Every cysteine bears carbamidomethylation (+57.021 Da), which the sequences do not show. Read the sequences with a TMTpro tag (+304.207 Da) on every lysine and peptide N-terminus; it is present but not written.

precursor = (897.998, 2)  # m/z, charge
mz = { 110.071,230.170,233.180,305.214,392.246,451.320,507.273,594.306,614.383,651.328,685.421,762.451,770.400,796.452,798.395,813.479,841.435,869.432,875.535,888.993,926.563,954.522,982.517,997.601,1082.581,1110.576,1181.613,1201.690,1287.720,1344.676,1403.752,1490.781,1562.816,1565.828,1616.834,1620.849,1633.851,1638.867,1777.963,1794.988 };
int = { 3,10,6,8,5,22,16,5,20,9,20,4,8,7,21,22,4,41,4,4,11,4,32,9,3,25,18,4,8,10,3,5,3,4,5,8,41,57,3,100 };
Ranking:
1) SDSGFAIQAYK: 0.99
Mods: only the fixed ones; Intensity explained: 73%; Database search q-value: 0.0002; Residues the ladder does not order: none
Labelled peaks: 451.320 [y1]; 614.383 [y2]; 685.421 [y3]; 813.479 [y4]; 926.563 [y5]; 997.601 [y6]; 1201.690 [y8]; 1403.752 [y10]; 392.246 [b1]; 507.273 [b2]; 594.306 [b3]; 651.328 [b4]; 798.395 [b5]; 869.432 [b6]; 982.517 [b7]; 1110.576 [b8]; 1181.613 [b9]; 1344.676 [b10]; 796.452 [y4-NH3]; 770.400 [a5]; 841.435 [a6]; 954.522 [a7]; 1082.581 [a8]; 888.993 [precursor-H2O++]; 1794.988 [precursor]; 305.214 [whole tag]

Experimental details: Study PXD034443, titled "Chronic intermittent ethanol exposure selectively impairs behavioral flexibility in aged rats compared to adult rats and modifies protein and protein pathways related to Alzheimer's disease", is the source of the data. This one is from Rattus norvegicus. Experimental condition: material: hippocampus; time: young adult (8 weeks old at start); tmt mix: ethanol gavage and water gavage rats; fraction: 6. Digestion was done with trypsin. The experiment used Q Exactive HF as its mass spectrometer.